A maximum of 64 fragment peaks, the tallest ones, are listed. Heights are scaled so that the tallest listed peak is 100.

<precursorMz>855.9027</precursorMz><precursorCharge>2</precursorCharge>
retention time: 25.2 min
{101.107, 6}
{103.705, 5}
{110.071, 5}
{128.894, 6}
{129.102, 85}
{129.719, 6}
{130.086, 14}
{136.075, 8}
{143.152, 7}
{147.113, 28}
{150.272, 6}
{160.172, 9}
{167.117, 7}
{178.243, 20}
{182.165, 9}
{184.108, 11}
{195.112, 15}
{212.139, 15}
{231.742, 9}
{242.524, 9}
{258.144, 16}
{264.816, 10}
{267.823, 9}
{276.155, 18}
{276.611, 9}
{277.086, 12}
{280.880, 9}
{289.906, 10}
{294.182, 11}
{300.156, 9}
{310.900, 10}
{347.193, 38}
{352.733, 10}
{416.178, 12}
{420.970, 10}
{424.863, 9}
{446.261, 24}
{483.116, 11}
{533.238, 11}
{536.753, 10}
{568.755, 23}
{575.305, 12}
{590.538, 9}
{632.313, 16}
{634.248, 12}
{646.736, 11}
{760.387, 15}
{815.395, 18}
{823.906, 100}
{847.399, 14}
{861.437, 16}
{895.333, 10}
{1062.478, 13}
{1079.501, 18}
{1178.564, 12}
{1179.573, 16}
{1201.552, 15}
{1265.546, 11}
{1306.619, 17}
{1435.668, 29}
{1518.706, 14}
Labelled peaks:
y1 147.113
y2 276.155
y3 347.193
y4 446.261
y5 575.305
y7 760.387
y8 861.437
y9 1079.501
y10 1178.564
y12 1306.619
b5 533.238
b6 632.313
b10^2 568.755
b11 1265.546
b13 1435.668
y1-H2O 129.102
y1-NH3 130.086
y2-H2O 258.144
y9-NH3 1062.478
y14-CH4SO 1518.706
b2-CH4SO 212.139
b11-CH4SO 1201.552
a1 101.107
precursor-CH4SO^2 823.906
precursor-NH3^2 847.399
int(AEV) 300.156
int(TNAE) 416.178
y10 isotope 1179.573
Match: KM(ox)EGAVW(diox)TNAEVAEK
How sure: fairly confident
Mods: oxidation on M2 and dioxidation on W7
Formula: C72H115N19O27S
Monoisotopic mass: 1709.7931 Da
Mass error: -1.3 ppm
Backbone bonds with an ion: 10 of 14

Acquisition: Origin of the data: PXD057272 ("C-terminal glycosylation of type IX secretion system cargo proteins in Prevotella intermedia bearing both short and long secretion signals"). The analysed material came from Prevotella intermedia ATCC 25611 = DSM 20706. Proteins were cut into peptides with trypsin. Instrument: Orbitrap Fusion Lumos.